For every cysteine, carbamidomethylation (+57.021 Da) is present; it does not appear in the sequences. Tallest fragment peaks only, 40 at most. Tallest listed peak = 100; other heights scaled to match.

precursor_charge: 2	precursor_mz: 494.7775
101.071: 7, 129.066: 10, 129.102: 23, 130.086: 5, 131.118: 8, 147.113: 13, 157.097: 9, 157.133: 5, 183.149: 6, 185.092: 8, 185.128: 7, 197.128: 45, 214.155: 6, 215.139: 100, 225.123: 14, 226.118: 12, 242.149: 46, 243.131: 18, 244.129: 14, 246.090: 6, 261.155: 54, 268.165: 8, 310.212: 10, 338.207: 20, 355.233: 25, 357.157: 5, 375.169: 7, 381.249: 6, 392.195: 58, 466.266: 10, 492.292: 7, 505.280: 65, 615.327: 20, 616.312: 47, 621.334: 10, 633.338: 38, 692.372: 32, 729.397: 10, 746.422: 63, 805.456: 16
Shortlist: {"EILQIMNK": "99%"}
Modified residues: none; Calculated monoisotopic mass: 987.5423 Da; Mass error: -1.9 ppm; Bond coverage: 6 of 7; Order not shown by the fragments: E1-I2
Fragment assignments: 215.14 a2, 505.28 y4, 746.42 y6, 392.20 y3, 261.16 y2, 616.31 y5-NH3, 242.15 int(LQ), 633.34 y5, 355.23 int(ILQ), 129.10 y1-H2O, 338.21 b3-H2O, 243.13 b2, 225.12 b2-H2O, 244.13 y2-NH3, 147.11 y1, 466.27 b4-H2O, 729.40 y6-NH3, 101.07 imm Q, 375.17 y3-NH3, 214.16 int(LQ-CO), 246.09 int(MN), 130.09 y1-NH3

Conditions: The peptides result from digestion with trypsin. The mass spectrometer was Orbitrap Fusion Lumos.